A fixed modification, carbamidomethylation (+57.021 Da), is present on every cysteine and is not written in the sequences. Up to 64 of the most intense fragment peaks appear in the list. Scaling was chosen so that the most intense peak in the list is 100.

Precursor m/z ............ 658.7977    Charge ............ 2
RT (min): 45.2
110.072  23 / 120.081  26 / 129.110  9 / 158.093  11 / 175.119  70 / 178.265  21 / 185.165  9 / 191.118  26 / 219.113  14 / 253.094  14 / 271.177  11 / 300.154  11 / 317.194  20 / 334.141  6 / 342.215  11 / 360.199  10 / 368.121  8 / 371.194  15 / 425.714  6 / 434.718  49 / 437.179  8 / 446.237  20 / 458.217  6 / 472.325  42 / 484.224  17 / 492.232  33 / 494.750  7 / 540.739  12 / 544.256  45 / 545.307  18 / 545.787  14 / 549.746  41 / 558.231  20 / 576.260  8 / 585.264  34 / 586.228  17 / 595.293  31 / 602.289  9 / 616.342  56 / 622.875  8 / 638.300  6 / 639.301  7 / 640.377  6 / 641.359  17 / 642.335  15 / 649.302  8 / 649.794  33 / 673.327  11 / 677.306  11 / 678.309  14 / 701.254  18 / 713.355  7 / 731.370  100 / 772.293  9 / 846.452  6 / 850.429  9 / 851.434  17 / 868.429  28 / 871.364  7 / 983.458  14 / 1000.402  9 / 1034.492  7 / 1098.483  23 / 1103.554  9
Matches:
1) FADDHDAVEAAR: 99%
Chemical formula: C55H81N17O21 | Theoretical neutral mass: 1315.5793 Da | Explained intensity: 67% | Cleavages seen: 10 of 11 | Species: Rhizobium etli | Neutral mass: 1315.581 Da
Fragment ions:
110.072  23 = imm. H / 120.081  26 = imm. F / 129.110  9 = unknown / 158.093  11 = y1-NH3 / 175.119  70 = y1 / 178.265  21 = unknown / 185.165  9 = unknown / 191.118  26 = a2 / 219.113  14 = b2 / 253.094  14 = int. DH / 271.177  11 = unknown / 300.154  11 = int. AVE / 317.194  20 = y3 / 334.141  6 = b3 / 342.215  11 = unknown / 360.199  10 = unknown / 368.121  8 = int. DDH / 371.194  15 = int. AVEA / 425.714  6 = y8-H2O^2 / 434.718  49 = y8^2 / 437.179  8 = unknown / 446.237  20 = y4 / 458.217  6 = unknown / 472.325  42 = unknown / 484.224  17 = unknown / 492.232  33 = y9^2 / 494.750  7 = unknown / 540.739  12 = y10-H2O^2 / 544.256  45 = unknown / 545.307  18 = y5 / 545.787  14 = unknown / 549.746  41 = y10^2 / 558.231  20 = a5 / 576.260  8 = y11-H2O^2 / 585.264  34 = y11^2 / 586.228  17 = b5 / 595.293  31 = unknown / 602.289  9 = unknown / 616.342  56 = y6 / 622.875  8 = unknown / 638.300  6 = unknown / 639.301  7 = unknown / 640.377  6 = unknown / 641.359  17 = unknown / 642.335  15 = unknown / 649.302  8 = unknown / 649.794  33 = precursor-H2O^2 / 673.327  11 = unknown / 677.306  11 = unknown / 678.309  14 = unknown / 701.254  18 = b6 / 713.355  7 = y7-H2O / 731.370  100 = y7 / 772.293  9 = b7 / 846.452  6 = unknown / 850.429  9 = unknown / 851.434  17 = unknown / 868.429  28 = y8 / 871.364  7 = b8 / 983.458  14 = y9 / 1000.402  9 = b9 / 1034.492  7 = unknown / 1098.483  23 = y10 / 1103.554  9 = unknown

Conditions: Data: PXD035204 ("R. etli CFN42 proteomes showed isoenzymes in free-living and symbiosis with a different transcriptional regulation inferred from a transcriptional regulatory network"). Organism(s): Rhizobium etli CFN 42. Experimental condition: strain: CFN42; material: free-living cells; setting: free-living culture; time: 6 h growth; medium: minimal medium with ammonium chloride and succinate. The proteins had been digested by trypsin. The mass spectrometer used was LTQ, with HCD as the fragmentation method.